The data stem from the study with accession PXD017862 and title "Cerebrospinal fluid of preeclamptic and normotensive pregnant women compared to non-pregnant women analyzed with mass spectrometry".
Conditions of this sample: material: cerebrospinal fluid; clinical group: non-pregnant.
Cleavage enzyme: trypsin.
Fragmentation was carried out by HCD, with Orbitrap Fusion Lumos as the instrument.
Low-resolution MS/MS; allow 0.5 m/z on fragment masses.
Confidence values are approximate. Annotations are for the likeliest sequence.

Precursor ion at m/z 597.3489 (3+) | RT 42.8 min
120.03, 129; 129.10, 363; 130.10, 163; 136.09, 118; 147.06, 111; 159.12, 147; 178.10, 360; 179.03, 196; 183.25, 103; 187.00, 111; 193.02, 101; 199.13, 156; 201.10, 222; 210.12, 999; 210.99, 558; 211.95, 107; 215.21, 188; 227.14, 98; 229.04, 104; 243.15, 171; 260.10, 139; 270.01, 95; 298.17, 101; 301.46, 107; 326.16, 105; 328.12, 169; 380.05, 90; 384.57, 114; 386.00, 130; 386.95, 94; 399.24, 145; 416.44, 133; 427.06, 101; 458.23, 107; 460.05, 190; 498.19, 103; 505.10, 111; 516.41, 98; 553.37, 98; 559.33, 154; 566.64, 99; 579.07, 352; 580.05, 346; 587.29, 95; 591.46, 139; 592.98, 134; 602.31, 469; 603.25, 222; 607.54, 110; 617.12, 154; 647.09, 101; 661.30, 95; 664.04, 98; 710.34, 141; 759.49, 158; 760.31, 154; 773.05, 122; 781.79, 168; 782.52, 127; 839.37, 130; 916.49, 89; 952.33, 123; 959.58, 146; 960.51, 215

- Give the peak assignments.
  147.06 y_1, 260.10 y_2, 559.33 y_4, 759.49 y_6, 959.58 y_8, 587.29 y_10 2+, 183.25 b_3 2+, 416.44 b_7 2+, 460.05 b_8 2+, 516.41 b_9 2+, 129.10 y_1-H2O, 243.15 y_2-NH3, 210.12 b_2-H2O, 591.46 p-H2O 3+, 159.12 W immonium

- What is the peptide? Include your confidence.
  VKHDHTLSLTVLWLK
Est. probability: 99%
Also possible: n/a

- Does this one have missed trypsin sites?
  It contains 1, located after K2.

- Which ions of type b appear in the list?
  b3, b7, b8 and b9.

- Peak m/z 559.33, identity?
  m/z 559.33 corresponds to y_4, i.e. the last 4 residues (LWLK), charge 1+.